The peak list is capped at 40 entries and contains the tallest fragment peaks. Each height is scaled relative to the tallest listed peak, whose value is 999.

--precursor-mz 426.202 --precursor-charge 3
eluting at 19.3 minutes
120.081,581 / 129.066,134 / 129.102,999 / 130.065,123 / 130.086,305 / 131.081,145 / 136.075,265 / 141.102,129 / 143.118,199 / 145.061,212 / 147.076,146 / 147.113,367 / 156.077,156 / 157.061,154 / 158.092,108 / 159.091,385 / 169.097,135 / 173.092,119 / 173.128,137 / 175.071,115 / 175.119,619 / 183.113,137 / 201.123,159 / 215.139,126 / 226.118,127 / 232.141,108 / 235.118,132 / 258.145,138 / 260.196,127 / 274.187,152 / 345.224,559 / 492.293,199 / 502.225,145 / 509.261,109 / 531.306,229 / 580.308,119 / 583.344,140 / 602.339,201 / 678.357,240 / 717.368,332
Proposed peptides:
#1 SGDGDKDAWAVR (0.99)
Calculated monoisotopic mass: 1275.5844 Da | Bonds covered: 8 of 11 | Species: Mus musculus | Peptide ends: one end was not made by the enzyme
Peaks accounted for: 175.119 (y1) | 274.187 (y2) | 345.224 (y3) | 531.306 (y4) | 602.339 (y5) | 717.368 (y6) | 509.261 (y9^2+) | 145.061 (b2) | 158.092 (y1-NH3) | 159.091 (imm W)

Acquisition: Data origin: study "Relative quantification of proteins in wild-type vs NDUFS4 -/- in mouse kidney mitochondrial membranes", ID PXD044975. Origin (species): Mus musculus. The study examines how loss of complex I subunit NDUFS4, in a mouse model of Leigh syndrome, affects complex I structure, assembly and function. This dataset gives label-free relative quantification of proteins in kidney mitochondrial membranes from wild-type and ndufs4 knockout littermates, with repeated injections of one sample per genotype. The sample: material: kidney mitochondrial membranes; genotype: wild type; health: healthy; time: age 4-5 weeks. The proteins underwent trypsin digestion. The instrument in this experiment was Q Exactive HF; ions were fragmented by HCD.